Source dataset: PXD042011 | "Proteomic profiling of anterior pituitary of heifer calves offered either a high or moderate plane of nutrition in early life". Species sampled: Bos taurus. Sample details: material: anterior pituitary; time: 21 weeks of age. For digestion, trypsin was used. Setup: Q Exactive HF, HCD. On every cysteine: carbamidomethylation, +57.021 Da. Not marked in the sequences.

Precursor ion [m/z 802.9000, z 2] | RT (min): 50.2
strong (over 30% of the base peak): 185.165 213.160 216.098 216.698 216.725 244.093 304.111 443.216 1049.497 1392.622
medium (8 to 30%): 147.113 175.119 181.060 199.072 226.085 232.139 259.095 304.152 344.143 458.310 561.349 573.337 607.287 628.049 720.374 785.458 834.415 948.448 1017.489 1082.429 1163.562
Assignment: IVDDLTNNLCNSVK
Reliability: 99%
Mods: only the fixed ones | Chemical formula: C66H113N19O25S | Calculated mass: 1603.7876 Da | Precursor error: -1.3 ppm | Bonds covered: 8 of 13 | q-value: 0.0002 | Protein: Collagen alpha-1(XII) chain (COL12A1, F1N401) | Protein's organism: Bos taurus | Neutral mass: 1603.785 Da | Residues the ladder does not order: I1-V2, C10-V13
Peak labels: 147.113: y1; 185.165: a2; 213.160: b2; 216.098: TN internal; 344.143: DDL internal; 443.216: b4; 607.287: y5; 720.374: y6; 834.415: y7; 948.448: y8; 1049.497: y9; 1392.622: y12